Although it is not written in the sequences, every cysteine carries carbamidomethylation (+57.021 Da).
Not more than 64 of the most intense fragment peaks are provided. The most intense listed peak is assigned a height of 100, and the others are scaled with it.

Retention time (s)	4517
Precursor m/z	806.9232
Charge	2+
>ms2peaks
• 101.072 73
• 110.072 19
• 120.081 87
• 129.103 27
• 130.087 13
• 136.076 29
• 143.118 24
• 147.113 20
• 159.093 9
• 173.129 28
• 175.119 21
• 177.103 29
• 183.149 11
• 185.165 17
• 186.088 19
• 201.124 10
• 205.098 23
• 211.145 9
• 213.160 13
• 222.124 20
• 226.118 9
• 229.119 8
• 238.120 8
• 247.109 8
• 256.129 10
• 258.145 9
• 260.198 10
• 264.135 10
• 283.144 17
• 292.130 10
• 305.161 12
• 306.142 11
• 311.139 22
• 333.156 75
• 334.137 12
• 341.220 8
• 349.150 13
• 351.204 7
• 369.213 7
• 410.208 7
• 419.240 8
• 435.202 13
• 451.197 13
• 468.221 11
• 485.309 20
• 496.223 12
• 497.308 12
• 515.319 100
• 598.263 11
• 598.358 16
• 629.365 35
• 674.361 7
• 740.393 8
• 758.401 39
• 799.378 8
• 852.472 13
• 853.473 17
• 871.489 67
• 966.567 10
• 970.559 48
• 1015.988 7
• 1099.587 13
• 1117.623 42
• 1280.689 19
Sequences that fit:
1. FGQYFVLENPGTIK: 0.99
Modifications: none
Formula: C77H113N17O21
Calculated mass: 1611.8297 Da
Share of listed intensity explained: 73%
Protein match: Mitochondrial amidoxime-reducing component 1 (MTARC1, Q5VT66)
Residues the ladder does not order: F1-G2, P10-T12
Ion assignments: 147.113 y1+, 260.198 y2+, 515.319 y5+, 629.365 y6+, 758.401 y7+, 871.489 y8+, 970.559 y9+, 1117.623 y10+, 1280.689 y11+, 205.098 b2+, 333.156 b3+, 496.223 b4+, 129.103 y1-H2O+, 130.087 y1-NH3+, 497.308 y5-H2O+, 740.393 y7-H2O+, 853.473 y8-H2O+, 177.103 a2+, 305.161 a3+, 468.221 a4+, 185.165 int VL-CO, 186.088 int GQ, 213.160 int VL, 238.120 int PGT-H2O, 256.129 int PGT, 264.135 int QY-CO, 283.144 int YF-CO, 292.130 int QY, 311.139 int YF, 349.150 int GQY, 369.213 int PGTI, 410.208 int YFV, 101.072 Imm-Q, 120.081 Imm-F, 136.076 Imm-Y

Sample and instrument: The sample analysed here came from Homo sapiens. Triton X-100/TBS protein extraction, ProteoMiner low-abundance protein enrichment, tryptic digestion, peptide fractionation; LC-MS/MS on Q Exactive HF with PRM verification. Conditions of this sample: material: liver tissue; method: LC-MS/MS, Q Exactive HF. Fragmentation was carried out by HCD.